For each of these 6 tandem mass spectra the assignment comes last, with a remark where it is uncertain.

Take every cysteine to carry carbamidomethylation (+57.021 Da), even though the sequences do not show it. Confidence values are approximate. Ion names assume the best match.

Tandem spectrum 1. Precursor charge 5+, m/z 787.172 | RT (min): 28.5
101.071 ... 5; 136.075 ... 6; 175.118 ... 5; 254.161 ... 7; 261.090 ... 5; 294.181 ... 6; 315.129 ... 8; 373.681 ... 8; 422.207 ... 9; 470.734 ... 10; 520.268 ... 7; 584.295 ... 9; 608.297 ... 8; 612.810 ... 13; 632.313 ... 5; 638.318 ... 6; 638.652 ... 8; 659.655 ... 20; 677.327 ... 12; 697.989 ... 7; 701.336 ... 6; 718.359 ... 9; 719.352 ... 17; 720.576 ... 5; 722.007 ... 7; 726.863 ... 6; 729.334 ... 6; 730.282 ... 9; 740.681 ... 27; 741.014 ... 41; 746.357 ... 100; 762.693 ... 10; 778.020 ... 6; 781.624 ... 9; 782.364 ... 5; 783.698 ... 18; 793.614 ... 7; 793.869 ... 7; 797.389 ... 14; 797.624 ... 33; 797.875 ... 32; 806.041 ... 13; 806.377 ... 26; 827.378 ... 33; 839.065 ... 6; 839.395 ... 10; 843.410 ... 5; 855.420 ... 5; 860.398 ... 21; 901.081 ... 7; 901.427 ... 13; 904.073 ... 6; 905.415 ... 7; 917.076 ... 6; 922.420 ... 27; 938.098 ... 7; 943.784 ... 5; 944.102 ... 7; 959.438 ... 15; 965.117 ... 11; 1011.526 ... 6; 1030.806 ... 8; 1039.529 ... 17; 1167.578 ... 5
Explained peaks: {"175.118": "y1", "659.655": "y17+++", "697.989": "y18+++", "740.681": "y20+++", "783.698": "y21+++", "827.378": "y22+++", "860.398": "y23+++", "922.420": "y25+++", "254.161": "b2", "632.313": "b5", "746.357": "b6", "373.681": "b6++", "843.410": "b7", "422.207": "b7++", "470.734": "b8++", "1039.529": "b9", "520.268": "b9++", "1167.578": "b10", "584.295": "b10++", "612.810": "b11++", "677.327": "b12++", "726.863": "b13++", "638.318": "y10-NH3++", "729.334": "b6-NH3", "718.359": "a6", "261.090": "internal ME", "294.181": "internal PPV", "315.129": "internal QGE", "101.071": "imm(Q)", "136.075": "imm(Y)", "741.014": "y20+++ iso1"}
Shortlist:
1. RPQYSNPPVQGEVMEGADNQGAGEQGRPVRQNM[Oxidation]YR - possible, 55%
2. RPQYSNPPVQGEVM[Oxidation]EGADNQGAGEQGRPVRQNMYR - unlikely, 35%

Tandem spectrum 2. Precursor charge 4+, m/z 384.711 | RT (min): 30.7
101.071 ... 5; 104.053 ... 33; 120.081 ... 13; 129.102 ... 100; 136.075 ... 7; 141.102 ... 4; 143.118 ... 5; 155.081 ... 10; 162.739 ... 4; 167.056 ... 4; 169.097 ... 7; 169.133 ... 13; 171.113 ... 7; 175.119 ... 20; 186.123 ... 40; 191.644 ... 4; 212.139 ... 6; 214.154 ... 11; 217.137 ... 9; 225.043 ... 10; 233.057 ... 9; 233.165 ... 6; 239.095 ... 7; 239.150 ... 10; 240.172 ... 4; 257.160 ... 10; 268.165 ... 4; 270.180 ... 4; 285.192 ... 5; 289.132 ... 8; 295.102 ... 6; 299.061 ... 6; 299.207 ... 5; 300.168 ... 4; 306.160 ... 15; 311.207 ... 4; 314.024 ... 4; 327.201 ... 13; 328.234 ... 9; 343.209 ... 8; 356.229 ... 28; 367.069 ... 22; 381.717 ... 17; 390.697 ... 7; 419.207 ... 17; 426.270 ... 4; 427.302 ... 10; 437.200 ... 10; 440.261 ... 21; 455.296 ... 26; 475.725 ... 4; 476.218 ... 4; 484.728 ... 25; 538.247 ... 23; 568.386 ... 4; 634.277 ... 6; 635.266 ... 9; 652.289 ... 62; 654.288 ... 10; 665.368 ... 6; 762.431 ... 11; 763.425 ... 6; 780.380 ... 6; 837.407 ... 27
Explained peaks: {"175.119": "y1", "306.160": "y2", "437.200": "y3", "538.247": "y4", "652.289": "y5", "780.380": "y6", "390.697": "y6++", "837.407": "y7", "419.207": "y7++", "484.728": "y8++", "186.123": "b2", "257.160": "b3", "356.229": "b4", "455.296": "b5", "568.386": "b6", "289.132": "y2-NH3", "634.277": "y5-H2O", "635.266": "y5-NH3", "475.725": "y8-H2O++", "476.218": "y8-NH3++", "169.097": "b2-NH3", "239.150": "b3-H2O", "120.081": "b3-H2O++", "328.234": "a4", "427.302": "a5", "143.118": "internal AV-CO", "171.113": "internal AV", "270.180": "internal AVV", "299.207": "internal KAV", "300.168": "internal GKN", "104.053": "imm(M)"}
Shortlist:
1. GKAVVLMGKNTMMR - confident, 99%

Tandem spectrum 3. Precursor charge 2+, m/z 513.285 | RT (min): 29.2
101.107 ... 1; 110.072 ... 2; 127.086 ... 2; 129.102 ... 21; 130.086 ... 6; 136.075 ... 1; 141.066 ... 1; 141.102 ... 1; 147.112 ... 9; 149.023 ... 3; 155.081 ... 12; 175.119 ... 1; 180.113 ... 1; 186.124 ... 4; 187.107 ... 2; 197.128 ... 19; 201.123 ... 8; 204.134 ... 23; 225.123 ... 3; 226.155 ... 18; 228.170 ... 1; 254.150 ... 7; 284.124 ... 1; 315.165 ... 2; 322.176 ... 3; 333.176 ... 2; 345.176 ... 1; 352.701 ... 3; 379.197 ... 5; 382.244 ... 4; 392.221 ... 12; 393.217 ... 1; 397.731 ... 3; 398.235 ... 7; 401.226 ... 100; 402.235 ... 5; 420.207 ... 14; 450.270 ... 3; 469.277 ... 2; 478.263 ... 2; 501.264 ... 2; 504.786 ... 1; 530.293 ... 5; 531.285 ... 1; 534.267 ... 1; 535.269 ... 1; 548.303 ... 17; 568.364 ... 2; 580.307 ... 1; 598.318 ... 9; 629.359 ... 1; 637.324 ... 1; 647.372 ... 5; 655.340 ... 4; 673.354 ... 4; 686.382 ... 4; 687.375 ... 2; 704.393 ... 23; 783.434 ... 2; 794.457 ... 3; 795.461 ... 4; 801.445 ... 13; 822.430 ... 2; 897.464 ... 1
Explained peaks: {"147.112": "y1", "204.134": "y2", "333.176": "y3", "420.207": "y4", "548.303": "y5", "647.372": "y6", "704.393": "y7", "352.701": "y7++", "801.445": "y8", "401.226": "y8++", "225.123": "b2", "322.176": "b3", "379.197": "b4", "478.263": "b5", "822.430": "b8", "129.102": "y1-H2O", "130.086": "y1-NH3", "186.124": "y2-H2O", "187.107": "y2-NH3", "315.165": "y3-H2O", "530.293": "y5-H2O", "629.359": "y6-H2O", "686.382": "y7-H2O", "783.434": "y8-H2O", "392.221": "y8-H2O++", "197.128": "a2", "450.270": "a5", "127.086": "internal PG-CO", "155.081": "internal PG", "228.170": "internal VK", "254.150": "internal PGV", "345.176": "internal KSE", "382.244": "internal PGVK", "469.277": "internal PGVKS", "598.318": "internal PGVKSE", "101.107": "imm(K)"}
Shortlist:
1. [Gln->pyro-Glu]-QLPGVKSEGK - confident, 99%

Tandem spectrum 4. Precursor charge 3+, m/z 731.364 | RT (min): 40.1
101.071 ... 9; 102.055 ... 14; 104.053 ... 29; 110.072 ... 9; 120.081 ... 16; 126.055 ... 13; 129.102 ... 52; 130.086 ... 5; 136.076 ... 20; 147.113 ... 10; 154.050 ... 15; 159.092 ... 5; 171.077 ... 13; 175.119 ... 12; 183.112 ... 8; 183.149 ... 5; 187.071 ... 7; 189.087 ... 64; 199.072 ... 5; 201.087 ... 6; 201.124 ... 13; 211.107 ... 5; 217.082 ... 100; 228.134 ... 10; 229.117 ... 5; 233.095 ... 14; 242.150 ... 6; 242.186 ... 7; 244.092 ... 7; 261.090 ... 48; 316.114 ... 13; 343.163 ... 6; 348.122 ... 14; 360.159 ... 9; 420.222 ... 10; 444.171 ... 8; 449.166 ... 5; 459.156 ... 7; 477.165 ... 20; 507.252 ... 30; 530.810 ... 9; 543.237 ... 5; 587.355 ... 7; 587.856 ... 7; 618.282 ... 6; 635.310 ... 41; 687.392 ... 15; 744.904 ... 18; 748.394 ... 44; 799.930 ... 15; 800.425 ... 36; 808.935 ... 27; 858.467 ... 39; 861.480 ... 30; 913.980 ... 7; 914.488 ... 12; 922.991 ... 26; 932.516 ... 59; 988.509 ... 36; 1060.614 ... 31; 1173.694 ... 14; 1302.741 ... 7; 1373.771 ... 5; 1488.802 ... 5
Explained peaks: {"175.119": "y1", "420.222": "y4", "507.252": "y5", "635.310": "y6", "748.394": "y7", "861.480": "y8", "932.516": "y9", "1060.614": "y10", "530.810": "y10++", "1173.694": "y11", "587.355": "y11++", "1302.741": "y12", "1373.771": "y13", "687.392": "y13++", "1488.802": "y14", "744.904": "y14++", "808.935": "y15++", "858.467": "y16++", "922.991": "y17++", "988.509": "y18++", "217.082": "b2", "348.122": "b3", "477.165": "b4", "618.282": "y6-NH3", "799.930": "y15-H2O++", "800.425": "y15-NH3++", "913.980": "y17-H2O++", "199.072": "b2-H2O", "459.156": "b4-H2O", "189.087": "a2", "449.166": "a4", "187.071": "internal DA", "201.087": "internal AE", "201.124": "internal EV-CO", "211.107": "internal EV-H2O", "228.134": "internal VQ", "229.117": "internal EV", "233.095": "internal EM-CO", "242.150": "internal LQ", "242.186": "internal LK", "244.092": "internal QD", "261.090": "internal EM", "316.114": "internal DAE", "343.163": "internal VQD", "360.159": "internal MEV", "444.171": "internal QDAE", "101.071": "imm(Q)", "102.055": "imm(E)", "104.053": "imm(M)", "587.856": "y11++ iso1", "914.488": "y17-H2O++ iso1"}
Shortlist:
1. SEMEVQDAELKALLQSSASR - confident, 99%

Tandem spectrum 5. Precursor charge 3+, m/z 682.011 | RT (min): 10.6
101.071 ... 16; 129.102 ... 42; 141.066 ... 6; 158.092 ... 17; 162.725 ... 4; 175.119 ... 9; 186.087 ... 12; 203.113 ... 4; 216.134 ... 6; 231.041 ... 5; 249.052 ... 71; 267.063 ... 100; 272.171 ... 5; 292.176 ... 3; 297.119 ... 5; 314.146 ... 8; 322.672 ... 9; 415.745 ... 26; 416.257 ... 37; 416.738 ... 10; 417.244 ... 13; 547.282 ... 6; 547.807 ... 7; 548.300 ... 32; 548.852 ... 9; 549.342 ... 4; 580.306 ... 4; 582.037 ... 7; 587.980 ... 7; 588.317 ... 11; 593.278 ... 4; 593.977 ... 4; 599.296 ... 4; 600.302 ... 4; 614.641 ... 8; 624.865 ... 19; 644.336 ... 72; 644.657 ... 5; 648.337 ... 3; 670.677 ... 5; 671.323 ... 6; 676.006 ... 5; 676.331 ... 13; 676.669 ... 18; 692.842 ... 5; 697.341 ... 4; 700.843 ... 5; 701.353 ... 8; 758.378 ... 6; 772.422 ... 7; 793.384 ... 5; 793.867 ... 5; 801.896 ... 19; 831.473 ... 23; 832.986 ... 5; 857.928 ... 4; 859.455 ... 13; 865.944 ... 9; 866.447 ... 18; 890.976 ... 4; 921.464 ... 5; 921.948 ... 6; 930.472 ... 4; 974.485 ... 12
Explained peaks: {"175.119": "y1", "272.171": "y2", "547.282": "y5", "644.336": "y6", "322.672": "y6++", "772.422": "y7", "859.455": "y8", "974.485": "y9", "580.306": "y11++", "701.353": "y13++", "758.378": "y14++", "801.896": "y15++", "865.944": "y16++", "186.087": "b2", "314.146": "b3", "593.278": "b11++", "700.843": "b13++", "692.842": "y13-NH3++", "793.384": "y15-NH3++", "921.464": "y17-NH3++", "297.119": "b3-NH3", "158.092": "a2", "676.006": "parent-H2O+++", "676.331": "parent-NH3+++", "101.071": "imm(Q)", "676.669": "parent-NH3+++ iso1", "866.447": "y16++ iso1"}
Shortlist:
1. NAQKSNQNGKDSKPSSTPR - confident, 99%

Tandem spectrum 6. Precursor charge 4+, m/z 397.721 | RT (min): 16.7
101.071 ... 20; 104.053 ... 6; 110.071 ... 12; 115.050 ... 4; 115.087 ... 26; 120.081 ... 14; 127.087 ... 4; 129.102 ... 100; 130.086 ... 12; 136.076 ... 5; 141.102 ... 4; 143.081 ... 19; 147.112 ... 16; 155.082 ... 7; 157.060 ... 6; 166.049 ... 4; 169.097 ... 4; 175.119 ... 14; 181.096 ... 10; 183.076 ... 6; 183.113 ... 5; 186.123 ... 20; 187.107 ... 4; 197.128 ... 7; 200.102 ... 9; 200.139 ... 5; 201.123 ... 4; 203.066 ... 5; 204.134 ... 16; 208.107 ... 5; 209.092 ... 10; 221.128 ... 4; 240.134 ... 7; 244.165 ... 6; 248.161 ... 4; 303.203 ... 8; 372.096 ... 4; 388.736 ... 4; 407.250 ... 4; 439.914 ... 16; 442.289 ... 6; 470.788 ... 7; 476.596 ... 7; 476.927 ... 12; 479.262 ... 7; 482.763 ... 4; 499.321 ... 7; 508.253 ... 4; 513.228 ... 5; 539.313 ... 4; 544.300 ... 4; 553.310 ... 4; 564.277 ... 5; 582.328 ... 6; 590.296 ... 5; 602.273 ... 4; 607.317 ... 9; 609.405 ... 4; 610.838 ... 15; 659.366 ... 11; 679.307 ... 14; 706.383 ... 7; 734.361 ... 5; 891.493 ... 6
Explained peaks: {"147.112": "y1", "204.134": "y2", "479.262": "y4", "240.134": "y4++", "607.317": "y5", "706.383": "y6", "891.493": "y8", "582.328": "y11++", "610.838": "y12++", "659.366": "y13++", "439.914": "y13+++", "143.081": "b2", "129.102": "y1-H2O", "130.086": "y1-NH3", "186.123": "y2-H2O", "187.107": "y2-NH3", "590.296": "y5-NH3", "482.763": "b11-NH3++", "115.087": "a2", "101.071": "imm(Q)", "120.081": "imm(F)"}
Shortlist:
1. AAQPGSGKGKVQFQGK - confident, 99%

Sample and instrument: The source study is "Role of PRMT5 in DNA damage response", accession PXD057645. Organism(s): Homo sapiens. Digestion protease: trypsin. The instrument in this experiment was Orbitrap Exploris 240; ions were fragmented by HCD.